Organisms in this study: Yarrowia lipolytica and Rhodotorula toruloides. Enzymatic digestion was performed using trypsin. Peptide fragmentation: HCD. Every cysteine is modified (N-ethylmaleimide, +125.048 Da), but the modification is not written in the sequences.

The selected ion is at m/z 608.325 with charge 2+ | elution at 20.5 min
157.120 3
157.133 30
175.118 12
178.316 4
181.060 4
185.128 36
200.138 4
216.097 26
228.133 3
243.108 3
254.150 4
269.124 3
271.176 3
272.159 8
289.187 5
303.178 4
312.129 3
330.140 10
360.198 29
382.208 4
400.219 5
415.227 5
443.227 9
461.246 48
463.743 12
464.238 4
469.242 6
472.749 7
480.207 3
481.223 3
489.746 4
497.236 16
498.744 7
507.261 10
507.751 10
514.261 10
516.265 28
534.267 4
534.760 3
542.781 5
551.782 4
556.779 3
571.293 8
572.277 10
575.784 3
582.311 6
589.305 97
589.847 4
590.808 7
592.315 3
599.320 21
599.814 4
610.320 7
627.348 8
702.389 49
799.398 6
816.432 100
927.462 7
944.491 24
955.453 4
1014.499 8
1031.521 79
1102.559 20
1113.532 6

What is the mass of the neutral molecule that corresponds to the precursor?
1214.635 Da, i.e. (m/z − 1.00728) × 2.

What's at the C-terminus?
Arginine, written R.

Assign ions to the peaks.
175.118,y1
303.178,y2
360.198,y3
461.246,y4
589.305,y5
702.389,y6
816.432,y7
944.491,y8
472.749,y8 2+
1031.521,y9
516.265,y9 2+
1102.559,y10
551.782,y10 2+
185.128,b2
272.159,b3
400.219,b4
514.261,b5
627.348,b6
571.293,y5-H2O
572.277,y5-NH3
799.398,y7-NH3
927.462,y8-NH3
463.743,y8-H2O 2+
464.238,y8-NH3 2+
1014.499,y9-NH3
507.261,y9-H2O 2+
507.751,y9-NH3 2+
542.781,y10-H2O 2+
254.150,b3-H2O
382.208,b4-H2O
497.236,b5-NH3
610.320,b6-NH3
157.133,a2
599.320,precursor-H2O 2+
599.814,precursor-NH3 2+
200.138,NI-CO internal
216.097,SQ internal
228.133,NI internal
243.108,QN internal
312.129,SQN-H2O internal
330.140,SQN internal
443.227,SQNI internal

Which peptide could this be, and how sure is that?
LASQNIQTGQR 99%

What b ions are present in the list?
b2, b3, b4, b5 and b6.